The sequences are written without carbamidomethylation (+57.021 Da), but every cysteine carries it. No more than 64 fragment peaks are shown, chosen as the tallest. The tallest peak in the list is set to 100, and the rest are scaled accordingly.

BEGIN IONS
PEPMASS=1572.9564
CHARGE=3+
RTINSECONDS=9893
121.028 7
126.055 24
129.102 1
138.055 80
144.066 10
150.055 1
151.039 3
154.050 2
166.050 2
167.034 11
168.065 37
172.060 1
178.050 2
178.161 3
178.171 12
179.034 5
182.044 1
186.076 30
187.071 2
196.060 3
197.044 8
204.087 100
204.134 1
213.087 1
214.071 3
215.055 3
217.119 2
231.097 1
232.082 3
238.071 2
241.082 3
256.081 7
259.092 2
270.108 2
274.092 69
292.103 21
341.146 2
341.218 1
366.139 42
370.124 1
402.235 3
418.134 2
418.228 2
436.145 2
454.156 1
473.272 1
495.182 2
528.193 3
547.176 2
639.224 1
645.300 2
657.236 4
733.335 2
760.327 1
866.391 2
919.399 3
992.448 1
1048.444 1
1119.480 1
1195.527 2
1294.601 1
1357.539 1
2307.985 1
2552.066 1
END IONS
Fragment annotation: nothing assigned
Match: unknown

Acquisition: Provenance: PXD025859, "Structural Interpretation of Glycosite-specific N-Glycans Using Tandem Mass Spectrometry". Proteins were subjected to digestion with trypsin. Instrument: Orbitrap Fusion Lumos, HCD.